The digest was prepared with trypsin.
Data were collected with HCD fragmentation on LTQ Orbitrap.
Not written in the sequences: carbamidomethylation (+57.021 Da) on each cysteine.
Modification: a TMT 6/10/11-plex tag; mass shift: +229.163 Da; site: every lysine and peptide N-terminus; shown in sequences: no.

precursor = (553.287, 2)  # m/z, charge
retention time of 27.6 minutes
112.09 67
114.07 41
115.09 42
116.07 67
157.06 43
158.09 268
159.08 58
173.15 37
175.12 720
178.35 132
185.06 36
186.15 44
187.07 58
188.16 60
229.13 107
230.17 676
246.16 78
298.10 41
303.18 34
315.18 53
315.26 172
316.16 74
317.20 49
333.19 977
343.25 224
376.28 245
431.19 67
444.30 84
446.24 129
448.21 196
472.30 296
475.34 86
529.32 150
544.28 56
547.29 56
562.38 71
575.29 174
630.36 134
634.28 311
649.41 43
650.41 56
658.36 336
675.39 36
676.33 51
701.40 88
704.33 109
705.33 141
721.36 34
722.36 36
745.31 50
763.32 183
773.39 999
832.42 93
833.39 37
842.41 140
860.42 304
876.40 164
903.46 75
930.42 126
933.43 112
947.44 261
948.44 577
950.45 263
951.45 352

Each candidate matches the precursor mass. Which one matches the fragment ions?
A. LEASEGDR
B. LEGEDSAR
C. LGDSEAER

Option B. Series b and y, matched ions: 6 for A, 12 for B and 3 for C.

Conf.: confident
Ions assigned: y1 +R (175.12), y2 +A (246.16), y3 +S (333.19), y4 +D (448.21), y6 +GE (634.28), y7 +E (763.32), b1 +L (343.25), b2 +E (472.30), b3 +G (529.32), b4 +E (658.36), b5 +D (773.39), b6 +S (860.42), y1-NH3 (158.09), y2-NH3 (229.13), y3-H2O (315.18), y3-NH3 (316.16), y4-NH3 (431.19), y7-H2O (745.31), b6-H2O (842.41), a1 (315.26), a2 (444.30), a4 (630.36), a6 (832.42), prec-H2O^2 (544.28), SA internal (159.08), EG internal (187.07), R-NH3 immonium (112.09), cleaved tag (230.17)